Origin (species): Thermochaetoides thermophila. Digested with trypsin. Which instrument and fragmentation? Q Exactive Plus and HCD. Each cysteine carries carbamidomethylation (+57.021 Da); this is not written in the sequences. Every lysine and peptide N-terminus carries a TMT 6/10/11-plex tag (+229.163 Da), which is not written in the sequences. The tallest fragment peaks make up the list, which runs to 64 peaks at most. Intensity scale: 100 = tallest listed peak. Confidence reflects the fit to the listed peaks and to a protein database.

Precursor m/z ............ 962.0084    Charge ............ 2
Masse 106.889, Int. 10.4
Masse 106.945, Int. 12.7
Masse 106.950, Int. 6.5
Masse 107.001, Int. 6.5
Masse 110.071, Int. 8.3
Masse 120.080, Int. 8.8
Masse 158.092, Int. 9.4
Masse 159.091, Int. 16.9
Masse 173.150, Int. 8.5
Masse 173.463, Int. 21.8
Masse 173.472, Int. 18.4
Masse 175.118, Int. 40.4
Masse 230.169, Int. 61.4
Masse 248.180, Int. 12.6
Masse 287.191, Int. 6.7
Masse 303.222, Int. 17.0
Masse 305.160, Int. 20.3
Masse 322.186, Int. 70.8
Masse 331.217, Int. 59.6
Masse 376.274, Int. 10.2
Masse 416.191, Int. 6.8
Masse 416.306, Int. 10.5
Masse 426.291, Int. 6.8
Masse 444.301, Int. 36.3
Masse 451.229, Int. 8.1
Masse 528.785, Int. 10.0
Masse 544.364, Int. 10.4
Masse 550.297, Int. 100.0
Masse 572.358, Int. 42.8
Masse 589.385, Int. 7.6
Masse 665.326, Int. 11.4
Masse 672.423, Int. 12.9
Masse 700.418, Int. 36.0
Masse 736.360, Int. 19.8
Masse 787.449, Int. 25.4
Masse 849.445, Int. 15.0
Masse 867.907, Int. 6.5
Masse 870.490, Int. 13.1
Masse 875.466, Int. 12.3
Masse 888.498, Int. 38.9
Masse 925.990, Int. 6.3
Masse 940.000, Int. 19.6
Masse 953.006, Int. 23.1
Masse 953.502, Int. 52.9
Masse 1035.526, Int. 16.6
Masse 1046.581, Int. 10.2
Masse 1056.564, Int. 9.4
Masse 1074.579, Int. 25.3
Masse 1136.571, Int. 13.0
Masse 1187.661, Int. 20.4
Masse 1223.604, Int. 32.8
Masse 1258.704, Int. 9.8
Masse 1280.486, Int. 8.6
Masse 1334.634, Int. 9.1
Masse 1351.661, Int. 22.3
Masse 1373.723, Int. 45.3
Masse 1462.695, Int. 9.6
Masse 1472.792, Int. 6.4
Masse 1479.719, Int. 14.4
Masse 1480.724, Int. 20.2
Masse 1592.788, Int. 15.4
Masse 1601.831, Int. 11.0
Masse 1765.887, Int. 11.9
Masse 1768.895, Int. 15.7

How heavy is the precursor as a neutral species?
By the relation M = (m/z − 1.00728) × 2, M is 1922.002 Da.

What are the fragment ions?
{"y1": 175.118, "y2": 322.186, "y3": 451.229, "y4": 550.297, "y5": 665.326, "y6": 736.360, "y7": 849.445, "y8": 1035.526, "y9": 1136.571, "y10": 1223.604, "y11": 1351.661, "y12": 1479.719, "b1": 331.217, "b2": 444.301, "b3": 572.358, "b4": 700.418, "b5": 787.449, "b6": 888.498, "b7": 1074.579, "b8": 1187.661, "b9": 1258.704, "b10": 1373.723, "b11": 1472.792, "b12": 1601.831, "y1-NH3": 158.092, "y2-NH3": 305.160, "y11-NH3": 1334.634, "y12-NH3": 1462.695, "b2-H2O": 426.291, "b6-H2O": 870.490, "b7-H2O": 1056.564, "a1": 303.222, "a2": 416.306, "a3": 544.364, "a4": 672.423, "a7": 1046.581, "precursor-H2O 2+": 953.006, "precursor-NH3 2+": 953.502, "immonium F": 120.080, "immonium W": 159.091, "cleaved tag": 230.169, "y12 M+1": 1480.724}

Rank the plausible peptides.
TLQQSTWIADVEFR
Estimated confidence: 0.99
Lower-ranked matches: none close

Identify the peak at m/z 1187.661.
The identity of the m/z 1187.661 peak is b8: the first 8 residues (TLQQSTWI), charge 1+.

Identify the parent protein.
L-type lectin-like domain-containing protein (CTHT_0024750, G0S5M0, Chaetomium thermophilum), residues 80 to 93.

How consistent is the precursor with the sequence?
The theoretical m/z is 962.0123, which gives an error of -4.1 ppm.

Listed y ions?
y1, y2, y3, y4, y5, y6, y7, y8, y9, y10, y11 and y12.